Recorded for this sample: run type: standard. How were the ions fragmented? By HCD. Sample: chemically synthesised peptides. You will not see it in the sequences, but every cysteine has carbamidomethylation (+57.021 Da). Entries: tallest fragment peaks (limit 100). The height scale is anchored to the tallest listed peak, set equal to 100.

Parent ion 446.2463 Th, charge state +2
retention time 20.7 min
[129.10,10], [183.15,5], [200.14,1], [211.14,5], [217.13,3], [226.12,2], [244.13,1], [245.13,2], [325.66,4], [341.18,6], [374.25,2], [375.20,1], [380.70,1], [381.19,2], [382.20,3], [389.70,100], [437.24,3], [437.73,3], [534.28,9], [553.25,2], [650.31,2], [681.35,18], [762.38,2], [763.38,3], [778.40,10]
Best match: LPFCARK (firm, 98%)
Molecular formula: C40H66N12O9S
Theoretical neutral mass: 890.4796 Da
Mass error: -1.8 ppm
Neutral mass: 890.478 Da
Fragment annotation: y6^2 389.70, y5 681.35, y6 778.40, y1-H2O 129.10, y4 534.28, y5^2 341.18, a2 183.15, b2 211.14, parent-NH3^2 437.73, parent-H2O^2 437.24, internal-PF-CO 217.13, y3 374.25, internal-PF 245.13, y6-NH3^2 381.19